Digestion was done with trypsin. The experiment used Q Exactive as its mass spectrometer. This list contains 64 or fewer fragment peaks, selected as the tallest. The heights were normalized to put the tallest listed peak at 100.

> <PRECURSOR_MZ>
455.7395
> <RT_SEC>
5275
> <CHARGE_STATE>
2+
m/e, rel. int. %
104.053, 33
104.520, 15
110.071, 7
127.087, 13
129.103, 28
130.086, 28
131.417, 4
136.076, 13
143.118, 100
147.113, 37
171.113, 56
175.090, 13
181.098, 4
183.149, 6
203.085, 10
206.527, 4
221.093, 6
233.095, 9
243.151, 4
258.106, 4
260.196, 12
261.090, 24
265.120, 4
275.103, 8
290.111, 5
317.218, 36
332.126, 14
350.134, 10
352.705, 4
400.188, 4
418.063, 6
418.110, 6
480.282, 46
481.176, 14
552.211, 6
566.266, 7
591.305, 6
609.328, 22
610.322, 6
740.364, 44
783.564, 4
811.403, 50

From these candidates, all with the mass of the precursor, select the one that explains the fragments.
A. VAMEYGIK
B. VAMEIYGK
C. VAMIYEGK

Option A. Matching the b and y ions to the spectrum gives 8 for A, 6 for B and 5 for C.

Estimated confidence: confident, 99%
Interpreted peaks: a_2 (143.118), b_2 (171.113), y_7 (811.403), y_4 (480.282), y_6 (740.364), y_1 (147.113), y_3 (317.218), immonium M (104.053), y_1-NH3 (130.086), y_1-H2O (129.103), internal-ME (261.090), y_5 (609.328), internal-MEYG (481.176), internal-AME (332.126), internal-AM-CO (175.090), immonium Y (136.076), y_2 (260.196), internal-EYG (350.134), internal-AM (203.085), internal-ME-CO (233.095), internal-YG (221.093)